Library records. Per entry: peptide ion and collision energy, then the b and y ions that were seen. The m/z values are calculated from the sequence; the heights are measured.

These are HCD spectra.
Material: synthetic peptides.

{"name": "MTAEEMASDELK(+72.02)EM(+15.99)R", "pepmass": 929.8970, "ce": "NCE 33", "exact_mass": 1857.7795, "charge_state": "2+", "peaks": [[175.119,0.50,"y1"],[233.095,0.42,"b2"],[304.133,0.18,"b3"],[322.154,0.22,"y2"],[433.175,0.22,"b4"],[451.197,0.30,"y3"],[562.218,0.27,"b5"],[651.313,0.29,"y4"],[764.397,0.16,"y5"],[893.440,0.22,"y6"],[1008.467,0.32,"y7"],[1095.499,1.00,"y8"],[1166.536,0.63,"y9"],[1297.576,0.52,"y10"],[1426.619,0.28,"y11"],[1626.699,0.10,"y13"]]}

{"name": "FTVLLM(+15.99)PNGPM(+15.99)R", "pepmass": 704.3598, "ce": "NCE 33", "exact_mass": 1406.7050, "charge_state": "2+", "peaks": [[175.119,0.25,"y1"],[249.123,0.18,"b2"],[348.192,0.13,"b3"],[417.683,0.08,"y7++"],[461.276,0.11,"b4"],[476.229,0.16,"y4"],[687.324,1.00,"y6"],[834.360,0.36,"y7"],[947.444,0.27,"y8"],[1060.528,0.19,"y9"]]}

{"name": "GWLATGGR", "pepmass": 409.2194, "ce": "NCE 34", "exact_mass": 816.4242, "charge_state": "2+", "peaks": [[175.119,1.00,"y1"],[232.140,0.01,"y2"],[244.108,0.03,"b2"],[289.162,0.01,"y3"],[390.210,0.01,"y4"],[461.247,0.03,"y5"],[574.331,0.03,"y6"]]}

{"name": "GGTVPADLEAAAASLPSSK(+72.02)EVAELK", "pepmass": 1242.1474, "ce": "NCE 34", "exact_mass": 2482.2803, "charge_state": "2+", "peaks": [[147.113,0.09,"y1"],[216.098,0.31,"b3"],[260.197,0.17,"y2"],[315.166,0.06,"b4"],[389.239,0.06,"y3"],[460.277,0.21,"y4"],[598.283,0.10,"b7"],[688.388,0.11,"y6"],[888.504,0.07,"y7"],[975.536,0.07,"y8"],[1062.568,0.07,"y9"],[1159.620,1.00,"y10"],[1272.705,0.19,"y11"],[1359.737,0.37,"y12"],[1430.774,0.33,"y13"],[1501.811,0.36,"y14"],[1572.848,0.19,"y15"],[1643.885,0.17,"y16"]]}

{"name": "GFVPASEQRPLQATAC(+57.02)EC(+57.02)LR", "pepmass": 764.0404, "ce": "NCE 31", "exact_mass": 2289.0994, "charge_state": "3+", "peaks": [[175.119,0.28,"y1"],[205.097,0.51,"b2"],[288.203,0.01,"y2"],[304.166,0.07,"b3"],[448.234,0.11,"y3"],[577.276,0.08,"y4"],[659.816,0.01,"y11++"],[691.365,0.03,"b13++"],[737.307,0.08,"y5"],[737.866,0.03,"y12++"],[801.896,0.04,"y13++"],[808.344,0.04,"y6"],[816.389,0.02,"b8"],[857.422,0.03,"b16++"],[866.417,0.06,"y14++"],[909.392,0.04,"y7"],[909.933,0.33,"y15++"],[921.944,0.01,"b17++"],[945.451,0.21,"y16++"],[980.429,0.10,"y8"],[993.978,1.00,"y17++"],[1043.512,0.03,"y18++"],[1108.487,0.01,"y9"],[1318.624,0.10,"y11"],[1474.725,0.01,"y12"]]}

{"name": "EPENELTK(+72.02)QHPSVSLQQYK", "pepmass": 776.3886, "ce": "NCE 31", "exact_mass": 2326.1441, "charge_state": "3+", "peaks": [[147.113,0.40,"y1"],[227.103,0.14,"b2"],[310.176,0.29,"y2"],[340.192,0.01,"y5++"],[433.243,0.01,"y7++"],[438.235,0.14,"y3"],[470.188,0.03,"b4"],[525.285,0.09,"y9++"],[566.293,0.16,"y4"],[593.814,0.22,"y10++"],[657.844,0.21,"y11++"],[679.377,0.02,"y5"],[757.902,0.58,"y12++"],[766.409,0.26,"y6"],[781.378,0.03,"b13++"],[808.426,0.74,"y13++"],[864.968,0.58,"y14++"],[865.478,0.54,"y7"],[881.436,0.03,"b15++"],[929.489,0.18,"y15++"],[945.466,0.03,"b16++"],[952.510,0.15,"y8"],[986.510,0.36,"y16++"],[1009.495,0.11,"b17++"],[1049.563,1.00,"y9"],[1051.032,0.11,"y17++"],[1186.621,0.10,"y10"],[1314.680,0.04,"y11"],[1615.844,0.01,"y13"]]}

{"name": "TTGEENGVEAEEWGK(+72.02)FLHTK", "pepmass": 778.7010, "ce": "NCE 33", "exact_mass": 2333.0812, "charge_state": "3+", "peaks": [[147.113,0.41,"y1"],[203.103,0.67,"b2"],[248.160,0.39,"y2"],[260.124,0.10,"b3"],[385.219,0.53,"y3"],[389.167,0.08,"b4"],[498.303,0.35,"y4"],[518.209,0.10,"b5"],[544.798,0.08,"y8++"],[645.372,0.49,"y5"],[773.880,0.12,"y12++"],[845.488,0.23,"y6"],[851.925,0.11,"y14++"],[902.509,1.00,"y7"],[1088.589,0.63,"y8"],[1217.631,0.34,"y9"],[1346.674,0.29,"y10"],[1417.711,0.44,"y11"],[1546.754,0.39,"y12"]]}

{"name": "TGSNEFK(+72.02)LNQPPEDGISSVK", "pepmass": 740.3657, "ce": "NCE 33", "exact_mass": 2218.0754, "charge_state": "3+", "peaks": [[147.113,0.30,"y1"],[159.076,0.10,"b2"],[420.245,0.12,"y4"],[466.240,0.14,"y9++"],[489.194,0.10,"b5"],[514.767,0.74,"y10++"],[590.351,0.18,"y6"],[636.262,0.07,"b6"],[705.378,0.09,"y7"],[834.420,0.09,"y8"],[836.378,0.12,"b7"],[931.473,0.71,"y9"],[1028.526,1.00,"y10"],[1063.505,0.07,"b9"]]}

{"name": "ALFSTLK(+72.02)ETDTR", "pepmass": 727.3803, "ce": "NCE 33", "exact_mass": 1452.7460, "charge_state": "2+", "peaks": [[175.119,0.33,"y1"],[185.128,0.48,"b2"],[276.167,0.98,"y2"],[332.197,0.15,"b3"],[391.194,0.11,"y3"],[411.204,0.07,"y6++"],[419.229,0.03,"b4"],[467.746,0.05,"y7++"],[492.241,0.25,"y4"],[520.277,0.04,"b5"],[621.284,0.54,"y5"],[633.361,0.05,"b6"],[821.400,1.00,"y6"],[934.484,0.59,"y7"],[1035.532,0.61,"y8"],[1122.564,0.96,"y9"],[1269.632,0.52,"y10"]]}